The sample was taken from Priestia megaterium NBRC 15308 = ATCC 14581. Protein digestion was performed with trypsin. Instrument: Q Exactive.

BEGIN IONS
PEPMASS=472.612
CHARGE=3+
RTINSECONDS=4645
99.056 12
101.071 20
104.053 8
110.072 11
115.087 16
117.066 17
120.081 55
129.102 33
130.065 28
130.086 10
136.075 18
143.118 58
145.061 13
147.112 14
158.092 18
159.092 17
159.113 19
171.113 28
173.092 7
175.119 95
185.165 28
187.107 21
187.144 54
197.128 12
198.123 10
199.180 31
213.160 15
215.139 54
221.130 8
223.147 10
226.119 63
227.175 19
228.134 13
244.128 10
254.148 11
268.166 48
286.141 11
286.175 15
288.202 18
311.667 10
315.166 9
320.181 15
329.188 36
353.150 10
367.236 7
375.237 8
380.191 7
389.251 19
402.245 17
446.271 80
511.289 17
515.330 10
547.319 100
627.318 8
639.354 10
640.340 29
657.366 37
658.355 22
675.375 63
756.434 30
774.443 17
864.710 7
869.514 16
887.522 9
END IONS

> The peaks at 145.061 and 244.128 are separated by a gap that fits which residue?
They sit 99.067 apart, and that matches valine (V) (residue mass 99.068).

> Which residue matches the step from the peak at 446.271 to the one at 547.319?
Gap 101.048: threonine (T), residue mass 101.048.

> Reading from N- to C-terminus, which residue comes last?
It is arginine (R).

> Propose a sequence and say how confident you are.
GSVATLLVQTGTLR (confidence 99%)

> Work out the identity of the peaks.
m/z 547.319: y5
m/z 175.119: y1
m/z 446.271: y4
m/z 675.375: y6
m/z 226.119: b3-18
m/z 143.118: internal VA-28
m/z 187.144: internal TL-28
m/z 215.139: internal TL
m/z 268.166: internal ATL-18
m/z 657.366: y6-18
m/z 329.188: y6-18^2
m/z 199.180: internal LL-28
m/z 756.434: y7-18
m/z 171.113: internal VA
m/z 185.165: internal LV-28
m/z 658.355: y6-17
m/z 187.107: internal SV
m/z 101.071: imm. Q
m/z 159.113: internal SV-28
m/z 227.175: internal LL
m/z 389.251: y3
m/z 288.202: y2
m/z 158.092: y1-17
m/z 511.289: b6-18
m/z 774.443: y7
m/z 117.066: a2
m/z 869.514: b9
m/z 286.175: internal ATL
m/z 213.160: internal LV
m/z 228.134: internal VQ
m/z 145.061: b2
m/z 197.128: internal TL-18
m/z 244.128: b3
m/z 887.522: y8
m/z 315.166: b4
m/z 173.092: internal AT

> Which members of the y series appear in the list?
y1, y2, y3, y4, y5, y6, y7 and y8.

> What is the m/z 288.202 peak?
m/z 288.202 is identified as y2, representing the last 2 residues (LR), charge 1+.